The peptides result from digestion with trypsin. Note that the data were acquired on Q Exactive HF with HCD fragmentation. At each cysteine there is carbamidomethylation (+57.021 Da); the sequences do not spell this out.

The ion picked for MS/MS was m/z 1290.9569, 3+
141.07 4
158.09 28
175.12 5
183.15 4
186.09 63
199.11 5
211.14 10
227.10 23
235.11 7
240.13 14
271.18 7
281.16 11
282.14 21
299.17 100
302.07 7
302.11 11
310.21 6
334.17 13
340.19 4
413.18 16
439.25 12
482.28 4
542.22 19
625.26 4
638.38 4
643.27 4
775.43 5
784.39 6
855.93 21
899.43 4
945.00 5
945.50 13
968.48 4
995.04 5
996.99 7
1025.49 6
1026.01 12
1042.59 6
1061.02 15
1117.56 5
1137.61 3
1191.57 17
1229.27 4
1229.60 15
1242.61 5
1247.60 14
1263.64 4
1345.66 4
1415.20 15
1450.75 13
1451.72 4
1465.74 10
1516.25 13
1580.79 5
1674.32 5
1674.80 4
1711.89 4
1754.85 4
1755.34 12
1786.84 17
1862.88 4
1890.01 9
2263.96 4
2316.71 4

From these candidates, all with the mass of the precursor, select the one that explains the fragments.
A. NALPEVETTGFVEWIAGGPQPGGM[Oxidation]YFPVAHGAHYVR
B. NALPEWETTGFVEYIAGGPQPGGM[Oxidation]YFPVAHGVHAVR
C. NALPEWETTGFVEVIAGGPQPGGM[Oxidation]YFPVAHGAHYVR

The peptide is NALPEWETTGFVEYIAGGPQPGGM[Oxidation]YFPVAHGVHAVR (B). The b and y ions that match come to 5 for A, 20 for B and 10 for C.

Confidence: 99%
Interpreted peaks: 158.09 a2, 175.12 y1, 183.15 internal LP-CO, 186.09 b2, 199.11 internal PE-CO, 211.14 internal LP, 227.10 internal PE, 271.18 a3, 281.16 b3-H2O, 282.14 b3-NH3, 299.17 b3, 340.19 internal LPE, 413.18 internal PEW, 482.28 y4, 542.22 internal PEWE, 638.38 y6, 775.43 y7, 855.93 y16(2+), 968.48 y18(2+), 996.99 y19(2+), 1025.49 y20(2+), 1042.59 y10, 1061.02 y21(2+), 1117.56 y22(2+), 1191.57 y33(3+), 1229.27 y34(3+), 1263.64 y24(2+), 1345.66 b12, 1415.20 y27(2+), 1465.74 y28(2+), 1516.25 y29(2+), 1580.79 y30(2+), 1754.85 b33-H2O(2+), 1755.34 b33-NH3(2+), 1786.84 y33(2+)